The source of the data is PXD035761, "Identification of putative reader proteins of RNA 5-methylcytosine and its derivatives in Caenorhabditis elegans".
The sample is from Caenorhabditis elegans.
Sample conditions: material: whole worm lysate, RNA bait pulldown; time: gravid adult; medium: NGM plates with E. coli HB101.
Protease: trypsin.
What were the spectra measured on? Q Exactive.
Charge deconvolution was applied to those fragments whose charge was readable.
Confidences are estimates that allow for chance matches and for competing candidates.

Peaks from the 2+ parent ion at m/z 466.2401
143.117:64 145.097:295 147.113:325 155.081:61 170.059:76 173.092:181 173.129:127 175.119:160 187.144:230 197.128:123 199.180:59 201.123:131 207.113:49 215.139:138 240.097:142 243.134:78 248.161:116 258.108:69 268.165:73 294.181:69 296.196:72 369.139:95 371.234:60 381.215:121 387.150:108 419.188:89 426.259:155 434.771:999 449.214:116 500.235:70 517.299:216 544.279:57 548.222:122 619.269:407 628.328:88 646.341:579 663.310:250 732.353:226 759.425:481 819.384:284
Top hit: GVEEEQLK (prob. 0.70); another sequence or form (prob. 0.30)
Measured neutral mass: 930.466 Da
Labelled peaks: y1 (147.113), y3-17 (371.234), y4 (517.299), y5-18 (628.328), y5 (646.341)